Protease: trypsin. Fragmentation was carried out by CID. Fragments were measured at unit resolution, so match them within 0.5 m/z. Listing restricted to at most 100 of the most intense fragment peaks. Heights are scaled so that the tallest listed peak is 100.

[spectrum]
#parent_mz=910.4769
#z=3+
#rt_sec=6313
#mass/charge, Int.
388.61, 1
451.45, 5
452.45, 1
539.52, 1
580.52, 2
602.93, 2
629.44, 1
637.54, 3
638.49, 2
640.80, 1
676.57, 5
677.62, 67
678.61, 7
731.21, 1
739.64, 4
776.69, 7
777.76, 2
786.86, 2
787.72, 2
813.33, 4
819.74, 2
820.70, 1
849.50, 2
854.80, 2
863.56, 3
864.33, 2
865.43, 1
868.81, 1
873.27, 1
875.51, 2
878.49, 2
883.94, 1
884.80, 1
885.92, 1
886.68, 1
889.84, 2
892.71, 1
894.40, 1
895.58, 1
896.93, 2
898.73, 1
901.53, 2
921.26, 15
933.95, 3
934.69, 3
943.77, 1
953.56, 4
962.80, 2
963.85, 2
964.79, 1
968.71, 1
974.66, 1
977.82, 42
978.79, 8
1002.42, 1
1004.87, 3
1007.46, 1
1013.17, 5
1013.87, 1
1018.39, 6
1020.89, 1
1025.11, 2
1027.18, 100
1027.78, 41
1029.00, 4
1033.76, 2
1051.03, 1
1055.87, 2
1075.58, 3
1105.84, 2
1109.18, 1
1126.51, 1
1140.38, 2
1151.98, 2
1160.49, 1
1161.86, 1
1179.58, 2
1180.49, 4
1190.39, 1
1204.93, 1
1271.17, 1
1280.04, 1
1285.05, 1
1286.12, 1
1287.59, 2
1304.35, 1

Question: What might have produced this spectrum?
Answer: (tmtpro)-FHMVDGNVSGEFTDLVPEK(tmtpro) (prob. 99%)

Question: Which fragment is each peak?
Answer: 451.45 is y1 | 637.54 is b9-18^2 | 677.62 is y3 | 678.61 is y3 13C | 739.64 is b11^2 | 776.69 is y4 | 777.76 is y4 13C | 819.74 is b4 | 820.70 is b4 13C | 863.56 is b13^2 | 889.84 is y5 | 921.26 is b14^2 | 934.69 is b5 | 977.82 is b15^2 | 1004.87 is y6 | 1027.18 is b16^2 | 1105.84 is y7

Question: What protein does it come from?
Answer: Activator of 90 kDa heat shock protein ATPase homolog 1 (AHSA1, O95433), residues 250 to 268.

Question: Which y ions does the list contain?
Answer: y1, y3, y4, y5, y6 and y7.